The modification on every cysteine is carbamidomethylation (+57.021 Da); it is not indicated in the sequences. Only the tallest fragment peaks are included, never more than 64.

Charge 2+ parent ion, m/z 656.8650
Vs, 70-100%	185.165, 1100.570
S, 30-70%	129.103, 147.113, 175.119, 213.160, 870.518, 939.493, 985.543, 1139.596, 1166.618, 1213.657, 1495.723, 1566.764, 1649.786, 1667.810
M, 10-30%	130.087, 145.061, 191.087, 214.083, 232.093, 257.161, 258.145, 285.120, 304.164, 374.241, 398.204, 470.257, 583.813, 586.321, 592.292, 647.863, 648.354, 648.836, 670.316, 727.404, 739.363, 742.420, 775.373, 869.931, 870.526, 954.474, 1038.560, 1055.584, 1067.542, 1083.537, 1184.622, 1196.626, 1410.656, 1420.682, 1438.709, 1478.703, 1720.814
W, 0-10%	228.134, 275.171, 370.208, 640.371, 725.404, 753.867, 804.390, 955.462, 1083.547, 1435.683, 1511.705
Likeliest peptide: VLDDKRPDVQK (99%)
Modified residues: none; Formula: C56H97N17O19; Error: +0.6 ppm; Share of listed intensity explained: 51%; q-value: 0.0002; Protein: Histidine--tRNA ligase (hisS, A0ABY3ZAT1); Neutral mass: 1311.715 Da; Order taken from the database: P7-D8
Annotated peaks: 147.113 is y1, 275.171 is y2, 374.241 is y3, 586.321 is y5, 742.420 is y6, 870.518 is y7, 985.543 is y8, 1100.570 is y9, 1213.657 is y10, 213.160 is b2, 727.404 is b6, 939.493 is b8, 1038.560 is b9, 1166.618 is b10, 583.813 is b10++, 129.103 is y1-H2O, 130.087 is y1-NH3, 257.161 is y2-H2O, 258.145 is y2-NH3, 1083.547 is y9-NH3, 1196.626 is y10-NH3, 185.165 is a2, 647.863 is parent-H2O++, 648.354 is parent-NH3++, 228.134 is int(VQ)

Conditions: In terms of species, the sample is from Streptomyces rimosus subsp. rimosus. Sample details: material: cells. Digest: trypsin. These spectra were measured on Q Exactive HF. Peaks come from MaxQuant's processed lists, in which most multiply charged fragments are given as 1+.